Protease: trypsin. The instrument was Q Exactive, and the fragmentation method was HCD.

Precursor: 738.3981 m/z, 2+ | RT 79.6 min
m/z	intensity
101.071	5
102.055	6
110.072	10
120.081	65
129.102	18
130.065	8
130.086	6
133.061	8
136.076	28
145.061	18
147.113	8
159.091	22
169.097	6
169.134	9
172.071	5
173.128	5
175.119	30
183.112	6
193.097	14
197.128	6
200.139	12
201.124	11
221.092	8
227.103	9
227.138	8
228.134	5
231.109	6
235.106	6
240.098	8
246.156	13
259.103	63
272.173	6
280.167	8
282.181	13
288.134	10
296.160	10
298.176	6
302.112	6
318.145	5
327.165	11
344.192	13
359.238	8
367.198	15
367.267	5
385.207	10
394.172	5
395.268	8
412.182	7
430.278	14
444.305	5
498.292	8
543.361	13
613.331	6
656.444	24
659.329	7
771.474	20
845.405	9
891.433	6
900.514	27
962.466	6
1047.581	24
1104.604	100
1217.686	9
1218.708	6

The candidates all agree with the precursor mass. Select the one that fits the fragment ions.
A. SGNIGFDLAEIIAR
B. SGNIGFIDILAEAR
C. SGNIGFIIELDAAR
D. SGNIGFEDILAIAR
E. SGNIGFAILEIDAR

Option D.

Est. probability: 0.99
Annotated peaks: 102.06 = E immonium | 120.08 = F immonium | 145.06 = b2 | 172.07 = int. GN | 175.12 = y1 | 200.14 = int. NI-28 | 228.13 = int. NI | 231.11 = a3 | 246.16 = y2 | 259.10 = b3 | 359.24 = y3 | 412.18 = b5-17 | 430.28 = y4 | 543.36 = y5 | 656.44 = y6 | 771.47 = y7 | 900.51 = y8 | 1047.58 = y9 | 1104.60 = y10 | 1217.69 = y11